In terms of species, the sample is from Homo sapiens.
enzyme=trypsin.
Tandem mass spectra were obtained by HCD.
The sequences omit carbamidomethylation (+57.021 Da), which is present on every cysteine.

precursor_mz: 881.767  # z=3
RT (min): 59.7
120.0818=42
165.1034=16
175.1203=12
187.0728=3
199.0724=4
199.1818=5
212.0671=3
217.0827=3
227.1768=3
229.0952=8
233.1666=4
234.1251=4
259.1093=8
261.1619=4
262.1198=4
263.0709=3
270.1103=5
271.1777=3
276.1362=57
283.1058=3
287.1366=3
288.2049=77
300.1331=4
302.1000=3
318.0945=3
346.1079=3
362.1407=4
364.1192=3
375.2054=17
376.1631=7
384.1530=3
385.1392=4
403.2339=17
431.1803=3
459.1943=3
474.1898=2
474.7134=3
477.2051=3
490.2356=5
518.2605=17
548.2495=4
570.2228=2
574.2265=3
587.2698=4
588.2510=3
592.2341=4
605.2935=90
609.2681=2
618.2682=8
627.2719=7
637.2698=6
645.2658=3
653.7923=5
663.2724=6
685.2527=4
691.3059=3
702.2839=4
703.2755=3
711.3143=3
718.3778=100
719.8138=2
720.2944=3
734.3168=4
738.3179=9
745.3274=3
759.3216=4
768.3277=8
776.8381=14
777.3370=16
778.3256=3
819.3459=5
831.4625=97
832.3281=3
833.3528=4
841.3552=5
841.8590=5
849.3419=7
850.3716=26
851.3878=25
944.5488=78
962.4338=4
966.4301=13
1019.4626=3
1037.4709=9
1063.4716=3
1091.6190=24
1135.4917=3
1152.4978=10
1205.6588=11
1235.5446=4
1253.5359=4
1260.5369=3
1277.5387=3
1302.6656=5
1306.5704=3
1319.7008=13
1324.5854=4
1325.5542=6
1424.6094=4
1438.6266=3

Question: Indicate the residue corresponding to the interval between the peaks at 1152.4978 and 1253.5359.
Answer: The gap is 101.0381, which matches threonine (T), residue mass 101.0477.

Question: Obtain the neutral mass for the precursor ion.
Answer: The m/z less the proton mass (1.00728), all multiplied by 3, is 2642.279 Da.

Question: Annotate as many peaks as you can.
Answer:
718.3778: y6
831.4625: y7
605.2935: y5
944.5488: y8
288.2049: y2
276.1362: b2
120.0818: Imm-F
1091.6190: y9
375.2054: b3
403.2339: y3
518.2605: y4
966.4301: b8
1319.7008: y11
175.1203: y1
1205.6588: y10
1152.4978: b10
1037.4709: b9
738.3179: b6
259.1093: b2-NH3
229.0952: int NN
376.1631: int NNF
637.2698: b5
490.2356: b4
199.1818: int LL-CO
261.1619: int FL
233.1666: int FL-CO
300.1331: int ANN
1235.5446: b11-H2O
1253.5359: b11
1324.5854: b12
262.1198: int NF
234.1251: int NF-CO
199.0724: int DT-H2O
362.1407: int VDM(ox)
227.1768: int LL
477.2051: int DM(ox)TL
431.1803: int ISDD
263.0709: int DM(ox)
318.0945: int SDD
346.1079: int DM(ox)T-H2O
271.1777: y2-NH3
302.1000: int DAD
1438.6266: b13
1019.4626: b9-H2O
1306.5704: b12-H2O
287.1366: int TAN
187.0728: int DA
217.0827: int DT
364.1192: int DM(ox)T

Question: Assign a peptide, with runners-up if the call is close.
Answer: FQVDM(ox)TLDADTANNFLLISDDLR
Match confidence: secure, 99%

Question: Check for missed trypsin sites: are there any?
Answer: No, none.

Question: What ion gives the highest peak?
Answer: m/z 718.3778 is due to y6, that is, the last 6 residues (ISDDLR), charge 1+.

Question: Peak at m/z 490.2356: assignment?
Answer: m/z 490.2356 is due to b4, that is, the first 4 residues (FQVD), charge 1+.

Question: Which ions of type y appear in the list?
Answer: y1, y2, y3, y4, y5, y6, y7, y8, y9, y10 and y11.